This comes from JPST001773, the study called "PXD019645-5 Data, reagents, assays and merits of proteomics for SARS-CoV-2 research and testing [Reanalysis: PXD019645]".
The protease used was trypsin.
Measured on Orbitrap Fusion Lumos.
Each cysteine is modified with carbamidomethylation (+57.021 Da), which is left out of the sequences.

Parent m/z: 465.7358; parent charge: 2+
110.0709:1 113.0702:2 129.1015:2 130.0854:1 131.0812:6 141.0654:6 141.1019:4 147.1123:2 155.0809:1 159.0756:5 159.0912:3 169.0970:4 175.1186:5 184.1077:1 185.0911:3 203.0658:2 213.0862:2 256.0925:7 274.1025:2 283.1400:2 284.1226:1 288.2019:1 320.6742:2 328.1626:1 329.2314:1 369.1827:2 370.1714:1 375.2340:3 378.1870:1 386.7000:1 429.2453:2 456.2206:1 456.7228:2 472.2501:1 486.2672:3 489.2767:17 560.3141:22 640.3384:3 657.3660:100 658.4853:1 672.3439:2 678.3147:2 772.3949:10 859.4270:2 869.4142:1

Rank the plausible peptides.
ASDTGPNLR (0.98)

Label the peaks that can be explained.
- y1, 175.1186
- y2, 288.2019
- y6, 657.3660
- y7, 772.3949
- y7++, 386.7000
- y8, 859.4270
- b2, 159.0756
- b3, 274.1025
- y6-NH3, 640.3384
- y6-NH3++, 320.6742
- y7-NH3++, 378.1870
- b2-H2O, 141.0654
- b3-H2O, 256.0925
- a2, 131.0812
- GP internal, 155.0809
- SD internal, 203.0658
- TGPN internal, 370.1714

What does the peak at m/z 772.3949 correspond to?
That peak, m/z 772.3949, is y7: the last 7 residues (DTGPNLR), charge 1+.

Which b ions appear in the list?
b2 and b3.

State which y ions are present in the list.
y1, y2, y6, y7 and y8.

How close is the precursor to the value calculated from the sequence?
The deviation from the calculated m/z of 465.7356 is +0.4 ppm.